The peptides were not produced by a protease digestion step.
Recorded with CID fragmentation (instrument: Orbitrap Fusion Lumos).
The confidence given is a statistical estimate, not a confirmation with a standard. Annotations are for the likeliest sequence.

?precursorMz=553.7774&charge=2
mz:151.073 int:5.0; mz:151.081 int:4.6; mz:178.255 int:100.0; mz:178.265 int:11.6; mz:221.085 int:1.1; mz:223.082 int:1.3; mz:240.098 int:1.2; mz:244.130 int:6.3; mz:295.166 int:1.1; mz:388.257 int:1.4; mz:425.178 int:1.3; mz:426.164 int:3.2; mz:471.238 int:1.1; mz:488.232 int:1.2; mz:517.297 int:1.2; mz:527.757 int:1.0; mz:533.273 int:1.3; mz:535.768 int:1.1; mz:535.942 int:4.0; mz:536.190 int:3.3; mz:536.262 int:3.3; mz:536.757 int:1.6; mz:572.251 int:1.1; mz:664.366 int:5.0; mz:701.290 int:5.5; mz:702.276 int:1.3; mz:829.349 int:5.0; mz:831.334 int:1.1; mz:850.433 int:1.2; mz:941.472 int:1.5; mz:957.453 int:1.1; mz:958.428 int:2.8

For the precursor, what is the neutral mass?
The neutral mass is 1105.540 Da, from (m/z − 1.00728) × 2.

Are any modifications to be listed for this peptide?
None.

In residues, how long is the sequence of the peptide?
Residues: 9.

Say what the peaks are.
388.257  y3
517.297  y4
664.366  y5
850.433  y7
488.232  b8²⁺
240.098  b2-NH3
425.178  b4-H2O
426.164  b4-NH3
572.251  b5-H2O
701.290  b6-H2O
702.276  b6-NH3
829.349  b7-H2O
957.453  b8-H2O
958.428  b8-NH3

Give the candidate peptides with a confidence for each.
* QQGEFEQKL, near certain

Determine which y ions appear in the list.
y3, y4, y5 and y7.

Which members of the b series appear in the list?
b8.